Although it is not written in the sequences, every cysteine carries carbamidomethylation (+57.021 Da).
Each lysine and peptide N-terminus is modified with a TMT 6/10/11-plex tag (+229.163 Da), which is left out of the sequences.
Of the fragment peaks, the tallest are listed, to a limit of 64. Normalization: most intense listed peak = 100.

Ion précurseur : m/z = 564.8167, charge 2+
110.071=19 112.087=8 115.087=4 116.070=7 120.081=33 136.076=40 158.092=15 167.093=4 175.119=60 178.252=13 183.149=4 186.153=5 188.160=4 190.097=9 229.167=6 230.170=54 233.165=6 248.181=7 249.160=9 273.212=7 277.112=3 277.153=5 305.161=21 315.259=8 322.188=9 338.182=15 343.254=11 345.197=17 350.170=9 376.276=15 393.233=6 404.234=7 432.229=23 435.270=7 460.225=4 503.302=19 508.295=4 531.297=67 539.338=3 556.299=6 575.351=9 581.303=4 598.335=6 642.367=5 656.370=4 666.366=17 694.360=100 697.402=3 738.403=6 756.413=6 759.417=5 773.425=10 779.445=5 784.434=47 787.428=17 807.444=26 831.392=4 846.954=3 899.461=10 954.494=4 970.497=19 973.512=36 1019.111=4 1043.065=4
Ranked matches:
  DSVYIFR (0.99)
Chemical formula: C50[13C]4H82N11[15N]O14; Error: +0.9 ppm; Share of listed intensity explained: 67%; From protein: General transcription factor 3C polypeptide 5 (GTF3C5, Q9Y5Q8); Location: 390-396; Neutral mass: 1127.619 Da
Peak identities:
y1: 175.119
y2: 322.188
y3: 435.270
y4: 598.335
y5: 697.402
y6: 784.434
b1: 345.197
b2: 432.229
b3: 531.297
b4: 694.360
b5: 807.444
y1-NH3: 158.092
y2-NH3: 305.161
y4-NH3: 581.303
a2: 404.234
a3: 503.302
a4: 666.366
a5: 779.445
parent-NH3(2+): 556.299
int. YI-CO: 249.160
int. YI: 277.153
int. SVY: 350.170
imm R-NH3: 112.087
imm F: 120.081
imm Y: 136.076
tag ion: 230.170

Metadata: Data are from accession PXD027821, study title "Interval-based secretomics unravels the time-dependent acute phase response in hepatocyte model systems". Taxonomy: Homo sapiens. Sample details: material: secretome (cell culture supernatant). The digesting enzyme was trypsin. Mass spectrometer: Q Exactive.